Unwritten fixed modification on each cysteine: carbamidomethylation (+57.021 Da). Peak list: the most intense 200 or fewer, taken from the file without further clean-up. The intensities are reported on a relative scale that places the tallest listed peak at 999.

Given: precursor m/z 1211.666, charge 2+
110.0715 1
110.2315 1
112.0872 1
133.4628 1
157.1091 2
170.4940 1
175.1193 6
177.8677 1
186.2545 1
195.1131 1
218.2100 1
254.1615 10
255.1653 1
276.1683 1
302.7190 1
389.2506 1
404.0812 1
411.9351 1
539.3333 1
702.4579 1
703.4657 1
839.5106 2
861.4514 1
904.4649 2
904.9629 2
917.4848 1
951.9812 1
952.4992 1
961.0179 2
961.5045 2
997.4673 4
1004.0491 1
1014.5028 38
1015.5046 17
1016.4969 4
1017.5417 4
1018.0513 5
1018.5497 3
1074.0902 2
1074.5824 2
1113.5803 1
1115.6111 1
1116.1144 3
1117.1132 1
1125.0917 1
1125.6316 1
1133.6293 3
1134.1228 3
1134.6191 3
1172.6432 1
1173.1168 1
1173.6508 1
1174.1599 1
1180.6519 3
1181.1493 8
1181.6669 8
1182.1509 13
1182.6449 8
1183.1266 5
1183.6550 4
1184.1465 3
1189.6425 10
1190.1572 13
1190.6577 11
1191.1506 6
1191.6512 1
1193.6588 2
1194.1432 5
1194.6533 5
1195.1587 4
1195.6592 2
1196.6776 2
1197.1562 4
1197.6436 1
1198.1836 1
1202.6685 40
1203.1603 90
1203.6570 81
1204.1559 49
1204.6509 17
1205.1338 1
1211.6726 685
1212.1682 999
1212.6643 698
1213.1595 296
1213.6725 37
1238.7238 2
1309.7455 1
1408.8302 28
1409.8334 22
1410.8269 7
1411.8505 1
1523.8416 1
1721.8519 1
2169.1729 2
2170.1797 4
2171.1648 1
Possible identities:
1) RPTLASSWDVAGGALTHSLLLTR	high, 99%
Mods: none
Intensity explained: 95%
Bond coverage: 14 of 22
Protein match: ATPase PAAT (PAAT, Q9H8K7)
Fragment ions: 110.0715 [H immonium] | 112.0872 [R-NH3 immonium] | 157.1091 [y1-H2O] | 175.1193 [y1] | 254.1615 [b2] | 255.1653 [b2+i] | 276.1683 [y2] | 389.2506 [y3] | 539.3333 [b5] | 702.4579 [y6] | 703.4657 [y6+i] | 839.5106 [y7] | 904.4649 [b18^2] | 904.9629 [b18^2+i] | 951.9812 [b19-H2O^2] | 952.4992 [b19-NH3^2] | 961.0179 [b19^2] | 997.4673 [b9-NH3] | 1014.5028 [b9] | 1015.5046 [b9+i] | 1017.5417 [b20^2] | 1018.0513 [b20^2+i] | 1018.5497 [b20^2+2i] | 1074.0902 [b21^2] | 1074.5824 [b21^2+i] | 1113.5803 [b10] | 1115.6111 [b22-H2O^2] | 1116.1144 [b22-NH3^2] | 1125.0917 [y22-NH3^2] | 1133.6293 [y22^2] | 1134.1228 [y22^2+i] | 1134.6191 [y22^2+2i] | 1202.6685 [p-H2O^2] | 1203.1603 [p-NH3^2] | 1203.6570 [p-NH3^2+i] | 1204.1559 [p-NH3^2+2i] | 1204.6509 [p-NH3^2+3i] | 1211.6726 [p^2] | 1212.1682 [p^2+i] | 1212.6643 [p^2+2i] | 1213.1595 [p^2+3i] | 1238.7238 [y12] | 1309.7455 [y13] | 1408.8302 [y14] | 1409.8334 [y14+i] | 1410.8269 [y14+2i] | 1523.8416 [y15] | 2169.1729 [y21] | 2170.1797 [y21+i] | 2171.1648 [y21+2i]

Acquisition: The sample was taken from Homo sapiens. The proteins underwent trypsin digestion. Method used for fragmentation: HCD.